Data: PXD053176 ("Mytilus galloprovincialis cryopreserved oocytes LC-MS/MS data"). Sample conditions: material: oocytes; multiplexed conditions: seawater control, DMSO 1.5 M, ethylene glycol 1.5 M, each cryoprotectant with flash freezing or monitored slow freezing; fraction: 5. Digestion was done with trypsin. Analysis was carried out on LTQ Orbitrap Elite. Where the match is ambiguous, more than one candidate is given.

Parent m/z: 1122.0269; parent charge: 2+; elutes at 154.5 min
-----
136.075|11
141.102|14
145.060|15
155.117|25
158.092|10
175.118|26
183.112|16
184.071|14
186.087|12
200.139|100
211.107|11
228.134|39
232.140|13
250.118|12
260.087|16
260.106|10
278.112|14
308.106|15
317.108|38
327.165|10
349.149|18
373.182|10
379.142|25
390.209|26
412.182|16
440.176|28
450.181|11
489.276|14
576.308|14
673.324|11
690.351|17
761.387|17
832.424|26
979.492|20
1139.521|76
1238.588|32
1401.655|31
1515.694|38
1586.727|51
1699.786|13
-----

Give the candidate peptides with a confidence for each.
{"NIGSGDIANYVC[Carbamidomethyl]FAANSVGTGR": "99%"}

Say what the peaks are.
a2 = 200.139, y11 = 1139.521, y15 = 1586.727, b2 = 228.134, GSGD internal = 317.108, y14 = 1515.694, y12 = 1238.588, y13 = 1401.655, y4 = 390.209, y9 = 832.424, y1 = 175.118, C[Carbamidomethyl]FA internal = 379.142, y10 = 979.492, ANY internal = 349.149, y8 = 761.387, y7 = 690.351, b5-NH3 = 412.182, SGD internal = 260.087, C[Carbamidomethyl]F internal = 308.106, GS internal = 145.060, y6 = 576.308, NY internal = 278.112, y5 = 489.276, y2 = 232.140, AN internal = 186.087, NY-CO internal = 250.118, y7-NH3 = 673.324, C[Carbamidomethyl]FAA internal = 450.181, b2-NH3 = 211.107, imm. Y = 136.075, y4-NH3 = 373.182, VC[Carbamidomethyl] internal = 260.106, y1-NH3 = 158.092

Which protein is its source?
Hemicentin (MGAL_10B047027, A0A8B6FU41), residues 2017 to 2038.

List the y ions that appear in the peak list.
y1, y2, y4, y5, y6, y7, y8, y9, y10, y11, y12, y13, y14 and y15.

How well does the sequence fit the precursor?
-2.0 ppm, based on a calculated m/z of 1122.0291.

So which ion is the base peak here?
The identity of the m/z 200.139 peak is a2: the first 2 residues (NI), charge 1+, minus CO.